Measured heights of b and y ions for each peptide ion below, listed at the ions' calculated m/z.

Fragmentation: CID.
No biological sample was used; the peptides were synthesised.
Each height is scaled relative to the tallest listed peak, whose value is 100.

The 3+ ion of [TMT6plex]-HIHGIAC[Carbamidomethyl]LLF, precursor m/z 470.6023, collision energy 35
166.086|9.0 = y(1)
279.170|2.0 = y(2)
392.254|1.0 = y(3)
509.776|4.0 = b(7)++
566.318|32.0 = b(8)++
623.322|100.0 = y(5)

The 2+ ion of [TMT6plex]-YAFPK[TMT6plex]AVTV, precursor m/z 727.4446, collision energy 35
393.234|18.0 = b(1)
464.271|24.0 = b(2)
533.328|21.0 = b(5)++
568.847|37.0 = b(6)++
611.339|32.0 = b(3)
618.381|100.0 = b(7)++
668.905|53.0 = b(8)++
708.392|1.0 = b(4)
746.497|2.0 = y(5)
843.550|47.0 = y(6)
990.619|19.0 = y(7)
1061.656|20.0 = y(8)
1136.687|1.0 = b(6)

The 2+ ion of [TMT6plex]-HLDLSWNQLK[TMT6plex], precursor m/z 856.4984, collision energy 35
367.229|22.0 = b(1)
376.276|28.0 = y(1)
459.274|3.0 = y(5)++
480.313|13.0 = b(2)
489.360|16.0 = y(2)
491.271|14.0 = b(6)++
559.332|4.0 = y(7)++
595.340|100.0 = b(3)
612.322|3.0 = b(8)++
617.418|12.0 = y(3)
668.864|4.0 = b(9)++
708.424|24.0 = b(4)
731.461|19.0 = y(4)
795.456|18.0 = b(5)
917.541|17.0 = y(5)
981.536|4.0 = b(6)
1004.573|36.0 = y(6)
1095.578|12.0 = b(7)
1117.657|70.0 = y(7)
1223.637|11.0 = b(8)
1232.684|26.0 = y(8)
1336.721|13.0 = b(9)
1345.768|25.0 = y(9)

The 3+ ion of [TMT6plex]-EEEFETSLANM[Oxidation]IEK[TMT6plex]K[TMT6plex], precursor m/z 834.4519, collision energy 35
367.270|50.0 = y(2)++
488.255|50.0 = b(2)
617.298|50.0 = b(3)
862.576|50.0 = y(3)
893.409|50.0 = b(5)
975.660|50.0 = y(4)
1063.540|100.0 = b(14)++

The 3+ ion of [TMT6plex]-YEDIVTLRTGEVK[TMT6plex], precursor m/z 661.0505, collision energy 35
376.276|15.0 = y(1)
393.234|5.0 = b(1)
459.782|2.0 = y(6)++
475.344|24.0 = y(2)
516.324|4.0 = y(7)++
522.276|9.0 = b(2)
566.848|4.0 = y(8)++
604.387|5.0 = y(3)
610.348|16.0 = b(8)++
616.382|6.0 = y(9)++
637.303|60.0 = b(3)
672.924|100.0 = y(10)++
689.382|3.0 = b(10)++
730.438|16.0 = y(11)++
750.387|15.0 = b(4)
753.904|29.0 = b(11)++
762.456|24.0 = y(5)
794.959|17.0 = y(12)++
803.438|8.0 = b(12)++
849.456|14.0 = b(5)
918.557|1.0 = y(6)
950.503|6.0 = b(6)
1063.587|2.0 = b(7)
1231.757|1.0 = y(9)

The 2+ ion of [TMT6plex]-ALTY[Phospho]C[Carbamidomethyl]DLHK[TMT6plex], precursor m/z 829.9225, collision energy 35
301.207|23.0 = b(1)
376.276|43.0 = y(1)
414.291|15.0 = b(2)
513.335|25.0 = y(2)
515.339|10.0 = b(3)
626.419|93.0 = y(3)
642.288|6.0 = b(8)++
679.823|10.0 = y(8)++
741.446|6.0 = y(4)
758.369|67.0 = b(4)
901.476|8.0 = y(5)
1033.426|100.0 = b(6)
1144.506|8.0 = y(6)
1146.510|17.0 = b(7)
1245.554|18.0 = y(7)
1283.569|40.0 = b(8)
1358.638|24.0 = y(8)

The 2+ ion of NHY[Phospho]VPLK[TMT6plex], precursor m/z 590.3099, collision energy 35
252.109|39.0 = b(2)
376.276|97.0 = y(1)
402.676|2.0 = b(6)++
489.360|10.0 = y(2)
495.139|100.0 = b(3)
533.288|44.0 = y(6)++
586.413|42.0 = y(3)
594.207|1.0 = b(4)
685.481|62.0 = y(4)
691.260|6.0 = b(5)
804.344|9.0 = b(6)
928.511|53.0 = y(5)